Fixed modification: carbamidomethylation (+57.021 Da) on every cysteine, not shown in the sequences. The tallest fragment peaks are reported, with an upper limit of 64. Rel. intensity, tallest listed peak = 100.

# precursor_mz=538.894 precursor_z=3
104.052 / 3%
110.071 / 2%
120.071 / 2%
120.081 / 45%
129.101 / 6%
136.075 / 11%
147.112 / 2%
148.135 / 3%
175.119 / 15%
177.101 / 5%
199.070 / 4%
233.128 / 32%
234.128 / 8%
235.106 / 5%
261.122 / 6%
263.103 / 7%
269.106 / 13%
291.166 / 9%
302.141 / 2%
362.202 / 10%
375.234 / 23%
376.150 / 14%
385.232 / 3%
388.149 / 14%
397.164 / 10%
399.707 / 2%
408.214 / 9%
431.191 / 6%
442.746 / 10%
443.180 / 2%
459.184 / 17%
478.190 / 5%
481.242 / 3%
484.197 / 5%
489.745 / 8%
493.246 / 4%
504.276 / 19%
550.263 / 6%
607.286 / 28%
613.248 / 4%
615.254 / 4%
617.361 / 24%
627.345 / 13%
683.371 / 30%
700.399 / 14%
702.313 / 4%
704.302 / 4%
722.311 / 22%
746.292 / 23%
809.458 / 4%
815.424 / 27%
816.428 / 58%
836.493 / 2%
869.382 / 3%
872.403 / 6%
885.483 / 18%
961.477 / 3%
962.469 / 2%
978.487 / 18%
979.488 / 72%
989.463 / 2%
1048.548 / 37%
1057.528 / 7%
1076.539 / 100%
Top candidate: MHQSFDFDGGMAGSK
Estimated confidence: near certain
Chemical formula: C68H99N19O23S2
Bonds covered: 11 of 14
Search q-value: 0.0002
Precursor neutral mass: 1613.660 Da
Order not fixed by the main ion series: M1-H2, F5-D6, G13-S14
Peak annotations: y1 147.112, y3 291.166, y4 362.202, y5 493.246, y6 550.263, y7 607.286, y8 722.311, y9 869.382, b2 269.106, b3 397.164, b4 484.197, b6 746.292, y1-H2O 129.101, y8-H2O 704.302, b5-H2O 613.248, internal QSFD 478.190, imm(M) 104.052, imm(H) 110.071, imm(F) 120.081

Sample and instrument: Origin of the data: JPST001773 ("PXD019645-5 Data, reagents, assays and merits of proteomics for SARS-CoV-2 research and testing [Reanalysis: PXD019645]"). The digestion used trypsin. Source instrument: Orbitrap Fusion Lumos.